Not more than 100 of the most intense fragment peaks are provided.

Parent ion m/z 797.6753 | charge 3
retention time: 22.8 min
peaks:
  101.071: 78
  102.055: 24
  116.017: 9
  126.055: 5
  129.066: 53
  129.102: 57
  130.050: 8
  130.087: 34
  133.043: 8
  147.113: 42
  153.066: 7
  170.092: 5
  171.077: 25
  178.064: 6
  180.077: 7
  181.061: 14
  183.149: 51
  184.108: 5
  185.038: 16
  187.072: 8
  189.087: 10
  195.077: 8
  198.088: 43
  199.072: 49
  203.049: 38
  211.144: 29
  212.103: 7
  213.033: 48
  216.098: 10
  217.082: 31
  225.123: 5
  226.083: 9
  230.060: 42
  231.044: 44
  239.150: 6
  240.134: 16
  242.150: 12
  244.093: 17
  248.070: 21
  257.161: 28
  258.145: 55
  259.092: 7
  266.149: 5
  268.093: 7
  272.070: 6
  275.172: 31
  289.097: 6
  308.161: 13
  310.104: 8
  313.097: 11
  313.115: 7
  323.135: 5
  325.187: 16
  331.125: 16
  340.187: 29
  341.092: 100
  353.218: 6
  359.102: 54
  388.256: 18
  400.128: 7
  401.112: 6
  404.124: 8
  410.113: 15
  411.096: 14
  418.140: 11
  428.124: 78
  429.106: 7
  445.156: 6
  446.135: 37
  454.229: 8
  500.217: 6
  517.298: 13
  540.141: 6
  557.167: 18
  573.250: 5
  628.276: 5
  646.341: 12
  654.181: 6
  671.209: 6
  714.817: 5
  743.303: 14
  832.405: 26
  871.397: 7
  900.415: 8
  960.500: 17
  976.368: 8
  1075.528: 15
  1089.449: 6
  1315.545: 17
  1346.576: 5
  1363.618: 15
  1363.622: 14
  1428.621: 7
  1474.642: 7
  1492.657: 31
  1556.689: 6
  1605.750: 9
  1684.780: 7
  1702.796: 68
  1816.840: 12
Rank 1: C[Pyro-carbamidomethyl]SQSENPLEC[Carbamidomethyl]QDKGEEELQK
Match probability: 75%
Neutral mass: 2390.004 Da
Labelled peaks: 101.07: imm(Q) | 102.06: imm(E) | 116.02: a1 | 129.10: y1-H2O | 130.09: y1-NH3 | 133.04: imm(C(cam)) | 147.11: y1 | 183.15: internal PL-CO | 184.11: internal NP-CO | 187.07: internal GE | 189.09: internal SE-CO | 198.09: internal SQ-H2O | 199.07: internal SE-H2O | 203.05: a2 | 211.14: internal PL | 212.10: internal NP | 213.03: b2-H2O | 216.10: internal SQ | 217.08: internal SE | 226.08: internal EN-H2O | 231.04: b2 | 242.15: internal LQ | 244.09: internal EN | 257.16: y2-H2O | 258.15: y2-NH3 | 259.09: internal EE | 275.17: y2 | 289.10: internal C[Carbamidomethyl]Q | 313.12: internal SEN-H2O | 325.19: internal NPL | 331.13: internal SEN | 340.19: internal PLE | 341.09: b3-H2O | 359.10: b3 | 388.26: y3 | 404.12: internal C[Carbamidomethyl]QD | 418.14: a4 | 428.12: b4-H2O | 429.11: b4-NH3 | 445.16: internal GEEE | 446.14: b4 | 454.23: internal ENPL | 500.22: internal PLEC[Carbamidomethyl] | 517.30: y4 | 557.17: b5-H2O | 628.28: internal PLEC[Carbamidomethyl]Q | 646.34: y5 | 671.21: b6-H2O | 743.30: internal PLEC[Carbamidomethyl]QD | 832.41: y7 | 900.42: y15-NH3^2 | 960.50: y8 | 1075.53: y9 | 1363.62: y11 | 1474.64: y12-H2O | 1492.66: y12 | 1605.75: y13 | 1684.78: y14-H2O | 1702.80: y14 | 1816.84: y15

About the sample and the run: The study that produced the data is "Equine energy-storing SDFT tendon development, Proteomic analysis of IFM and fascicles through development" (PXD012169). The sample comes from Equus caballus. The sample: material: superficial digital flexor tendon fascicles; time: foetus (6-9 months gestation). Protein cleavage by trypsin. Note that the instrument was Q Exactive.